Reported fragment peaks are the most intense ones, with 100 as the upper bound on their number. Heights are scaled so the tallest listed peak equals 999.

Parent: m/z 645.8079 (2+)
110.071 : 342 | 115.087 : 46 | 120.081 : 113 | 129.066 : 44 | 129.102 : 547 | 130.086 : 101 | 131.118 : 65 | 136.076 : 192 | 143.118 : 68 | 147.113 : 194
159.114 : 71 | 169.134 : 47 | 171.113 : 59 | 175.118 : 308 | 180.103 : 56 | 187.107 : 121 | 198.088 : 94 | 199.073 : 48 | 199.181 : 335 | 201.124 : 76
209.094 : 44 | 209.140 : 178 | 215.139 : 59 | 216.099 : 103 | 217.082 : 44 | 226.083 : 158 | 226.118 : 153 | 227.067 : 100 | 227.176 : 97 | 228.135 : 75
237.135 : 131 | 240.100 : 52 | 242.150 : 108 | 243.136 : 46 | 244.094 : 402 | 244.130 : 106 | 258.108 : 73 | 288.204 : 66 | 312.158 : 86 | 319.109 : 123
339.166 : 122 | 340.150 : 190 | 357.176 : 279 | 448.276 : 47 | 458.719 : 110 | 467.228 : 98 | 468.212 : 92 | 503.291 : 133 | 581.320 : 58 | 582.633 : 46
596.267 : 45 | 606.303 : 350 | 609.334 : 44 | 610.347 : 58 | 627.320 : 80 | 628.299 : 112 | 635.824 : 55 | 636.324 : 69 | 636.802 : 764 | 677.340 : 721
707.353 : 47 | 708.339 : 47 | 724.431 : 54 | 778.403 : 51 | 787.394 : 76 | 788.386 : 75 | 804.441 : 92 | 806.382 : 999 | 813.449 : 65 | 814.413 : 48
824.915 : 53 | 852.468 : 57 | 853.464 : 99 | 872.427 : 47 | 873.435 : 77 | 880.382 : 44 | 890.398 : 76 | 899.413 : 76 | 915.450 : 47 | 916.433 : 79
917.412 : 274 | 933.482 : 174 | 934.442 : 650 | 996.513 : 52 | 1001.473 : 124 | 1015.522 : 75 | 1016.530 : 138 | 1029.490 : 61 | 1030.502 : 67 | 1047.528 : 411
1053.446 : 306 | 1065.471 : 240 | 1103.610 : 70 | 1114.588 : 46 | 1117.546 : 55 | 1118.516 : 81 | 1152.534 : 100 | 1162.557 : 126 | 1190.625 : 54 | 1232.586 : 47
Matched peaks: y1 +R 175.118 | y2 +L 288.204 | y4 +SQ 503.291 | y5 +C 606.303 | y6 +A 677.340 | y7 +E 806.382 | y8 +Q 934.442 | y9 +L 1047.528 | y10 +D 1162.557 | b2 +QD 244.094 | b3 +L 357.176 | y8-H2O 916.433 | y8-NH3 917.412 | y8-H2O(2+) 458.719 | y9-NH3 1030.502 | b2-H2O 226.083 | b2-NH3 227.067 | b3-H2O 339.166 | b3-NH3 340.150 | b4-H2O 467.228 | b4-NH3 468.212 | b5-H2O 596.267 | a2 216.099 | p-H2O(2+) 636.802 | int. QE-H2O 240.100 | int. LQ 242.150 | int. QE 258.108 | int. CSQ 319.109
Peptide matches:
1) QDLQEACSQLR (0.99)
Mods: none
Elemental formula: C51H87N17O20S
Theoretical neutral mass: 1289.6034 Da
Matched intensity: 50%
Source protein: Membrane associated guanylate kinase-like protein (Mpp3, Q6XE40)
Location: 556-566
Neutral mass: 1289.601 Da

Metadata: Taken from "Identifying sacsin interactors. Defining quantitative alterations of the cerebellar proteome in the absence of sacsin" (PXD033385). The study's record names Homo sapiens and Mus musculus. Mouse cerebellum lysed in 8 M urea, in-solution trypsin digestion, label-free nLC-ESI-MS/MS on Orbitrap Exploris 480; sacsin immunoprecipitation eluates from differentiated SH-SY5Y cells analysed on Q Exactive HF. Conditions of this sample: strain: C57BL/6; material: cerebellum; genotype: Sacs knockout; extract: whole tissue lysate (8 M urea); method: Orbitrap Exploris 480. The proteins were cleaved with trypsin. Method used for fragmentation: HCD.